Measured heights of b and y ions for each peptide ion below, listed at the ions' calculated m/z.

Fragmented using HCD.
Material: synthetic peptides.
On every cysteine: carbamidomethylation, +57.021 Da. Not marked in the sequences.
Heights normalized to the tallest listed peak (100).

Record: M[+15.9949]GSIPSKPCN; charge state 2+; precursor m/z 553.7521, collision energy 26
[133.061] 5 "y1"
[205.064] 28 "b2"
[292.096] 14 "b3"
[351.666] 7 "y6++"
[390.144] 17 "y3"
[405.180] 8 "b4"
[518.239] 3 "y4"
[605.271] 3 "y5"
[702.324] 100 "y6"
[815.408] 12 "y7"
[902.440] 5 "y8"

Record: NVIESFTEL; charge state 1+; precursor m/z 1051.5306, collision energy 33
[214.119] 100 "b2"
[261.145] 4 "y2"
[327.203] 57 "b3"
[362.192] 6 "y3"
[456.245] 19 "b4"
[509.261] 2 "y4"
[543.277] 9 "b5"

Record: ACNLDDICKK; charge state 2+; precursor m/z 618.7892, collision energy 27
[147.113] 26 "y1"
[232.075] 77 "b2"
[275.208] 29 "y2"
[346.118] 39 "b3"
[435.238] 35 "y3"
[503.255] 38 "y8++"
[548.323] 27 "y4"
[583.271] 43 "y9++"
[663.349] 30 "y5"
[778.376] 73 "y6"
[891.460] 27 "y7"
[1005.503] 100 "y8"

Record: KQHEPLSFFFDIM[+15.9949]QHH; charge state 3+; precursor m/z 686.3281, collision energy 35
[156.077] 100 "y1"
[257.161] 13 "b2"
[262.135] 4 "b4++"
[284.618] 5 "y4++"
[293.136] 58 "y2"
[310.661] 23 "b5++"
[341.160] 19 "y5++"
[367.203] 28 "b6++"
[394.220] 19 "b3"
[398.674] 11 "y6++"
[410.719] 52 "b7++"
[421.194] 22 "y3"
[472.208] 20 "y7++"
[484.253] 67 "b8++"
[523.262] 58 "b4"
[545.742] 8 "y8++"
[557.788] 27 "b9++"
[568.230] 50 "y4"
[620.315] 6 "b5"
[631.322] 3 "b10++"
[681.314] 35 "y5"
[688.835] 10 "b11++"
[733.399] 14 "b6"
[745.377] 1 "b12++"
[767.861] 2 "y12++"
[796.341] 54 "y6"
[820.431] 23 "b7"
[900.912] 2 "y14++"
[943.409] 46 "y7"
[967.500] 38 "b8"
[1090.477] 14 "y8"
[1114.568] 14 "b9"
[1237.546] 1 "y9"

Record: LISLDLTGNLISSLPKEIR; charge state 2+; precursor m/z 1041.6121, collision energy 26
[175.119] 18 "y1"
[288.203] 24 "y2"
[314.207] 5 "b3"
[417.246] 6 "y3"
[542.318] 24 "b5"
[642.393] 100 "y5"
[655.403] 7 "b6"
[755.477] 9 "y6"
[770.956] 37 "y14++"
[842.509] 20 "y7"
[885.012] 10 "y16++"
[928.528] 63 "y17++"
[929.541] 61 "y8"
[1042.625] 40 "y9"
[1153.683] 16 "b11"
[1155.710] 9 "y10"
[1326.774] 30 "y12"
[1327.747] 10 "b13"
[1427.822] 33 "y13"

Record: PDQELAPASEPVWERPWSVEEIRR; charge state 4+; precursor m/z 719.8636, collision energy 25
[175.119] 3 "y1"
[213.087] 8 "b2"
[222.656] 2 "y3++"
[287.177] 1 "y4++"
[341.146] 15 "b3"
[443.246] 1 "y10+++"
[470.188] 17 "b4"
[583.272] 14 "b5"
[613.660] 8 "y14+++"
[654.309] 22 "b6"
[656.674] 1 "y15+++"
[664.365] 1 "y10++"
[685.685] 2 "y16+++"
[709.364] 4 "y17+++"
[728.886] 1 "y11++"
[741.715] 100 "y18+++"
[765.394] 45 "y19+++"
[803.089] 15 "y20+++"
[821.926] 1 "y12++"
[846.103] 6 "y21+++"
[871.460] 1 "y13++"
[919.987] 6 "y14++"
[927.131] 4 "y23+++"
[1028.024] 2 "y16++"
[1038.474] 1 "b10"
[1038.495] 1 "b18++"
[1063.542] 1 "y17++"
[1112.069] 2 "y18++"

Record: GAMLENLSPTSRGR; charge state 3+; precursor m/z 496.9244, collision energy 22
[129.066] 5 "b2"
[175.119] 1 "y1"
[260.106] 20 "b3"
[337.191] 5 "y6++"
[373.190] 6 "b4"
[380.707] 15 "y7++"
[437.249] 8 "y8++"
[494.270] 37 "y9++"
[502.233] 3 "b5"
[558.791] 100 "y10++"
[615.333] 88 "y11++"
[629.316] 3 "b12++"
[680.854] 44 "y12++"
[729.360] 1 "b7"

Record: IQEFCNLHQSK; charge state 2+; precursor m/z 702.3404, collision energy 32
[147.113] 49 "y1"
[234.145] 28 "y2"
[242.150] 99 "b2"
[362.203] 27 "y3"
[371.193] 36 "b3"
[443.714] 7 "y7++"
[499.262] 62 "y4"
[517.248] 10 "y8++"
[518.261] 4 "b4"
[581.769] 6 "y9++"
[612.346] 15 "y5"
[645.798] 12 "y10++"
[726.389] 25 "y6"
[792.334] 4 "b6"
[886.420] 49 "y7"
[905.419] 6 "b7"
[1033.488] 60 "y8"
[1042.477] 5 "b8"
[1162.531] 100 "y9"
[1170.536] 3 "b9"
[1257.568] 2 "b10"
[1290.590] 6 "y10"

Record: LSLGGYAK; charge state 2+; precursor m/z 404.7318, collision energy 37
[147.113] 39 "y1"
[201.123] 100 "b2"
[348.190] 5 "y7++"
[495.256] 61 "y5"
[591.314] 2 "b6"
[608.340] 18 "y6"
[695.372] 26 "y7"

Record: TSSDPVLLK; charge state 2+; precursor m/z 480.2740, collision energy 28
[147.113] 23 "y1"
[189.087] 56 "b2"
[260.197] 11 "y2"
[285.205] 7 "y5++"
[373.281] 7 "y3"
[391.146] 4 "b4"
[429.750] 5 "y8++"
[569.402] 52 "y5"
[684.429] 16 "y6"
[771.461] 100 "y7"
[858.493] 27 "y8"

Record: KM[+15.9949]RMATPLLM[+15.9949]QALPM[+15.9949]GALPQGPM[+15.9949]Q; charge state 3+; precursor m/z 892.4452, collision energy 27
[147.076] 100 "y1"
[294.112] 10 "y2"
[391.165] 50 "y3"
[448.186] 97 "y4"
[576.245] 11 "y5"
[603.314] 10 "b10++"
[667.343] 10 "b11++"
[673.297] 87 "y6"
[702.862] 36 "b12++"
[735.364] 12 "b6"
[759.404] 39 "b13++"
[945.477] 32 "b17++"
[1002.019] 76 "b18++"
[1050.545] 7 "b19++"
[1143.085] 19 "b21++"
[1158.528] 21 "y11"
[1517.800] 14 "b13"

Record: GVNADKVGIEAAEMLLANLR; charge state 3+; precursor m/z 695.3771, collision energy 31
[175.119] 28 "y1"
[402.246] 30 "y3"
[473.283] 100 "y4"
[492.261] 22 "b10++"
[527.780] 29 "b11++"
[563.299] 20 "b12++"
[586.367] 82 "y5"
[627.820] 55 "b13++"
[699.451] 67 "y6"
[830.492] 54 "y7"
[959.534] 48 "y8"
[1054.553] 18 "b11"
[1254.632] 17 "b13"

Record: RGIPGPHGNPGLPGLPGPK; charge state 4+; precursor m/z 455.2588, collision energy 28
[147.113] 5 "y1"
[244.166] 2 "y2"
[327.214] 3 "b3"
[333.203] 71 "y7++"
[347.518] 2 "b11+++"
[358.204] 4 "b7++"
[386.714] 3 "b8++"
[398.240] 17 "y4"
[443.736] 75 "b9++"
[492.262] 5 "b10++"
[511.324] 3 "y5"
[520.773] 100 "b11++"
[568.345] 11 "y6"
[577.315] 11 "b12++"
[625.841] 2 "b13++"
[665.398] 56 "y7"
[715.400] 3 "b7"
[772.421] 2 "b8"
[886.464] 4 "b9"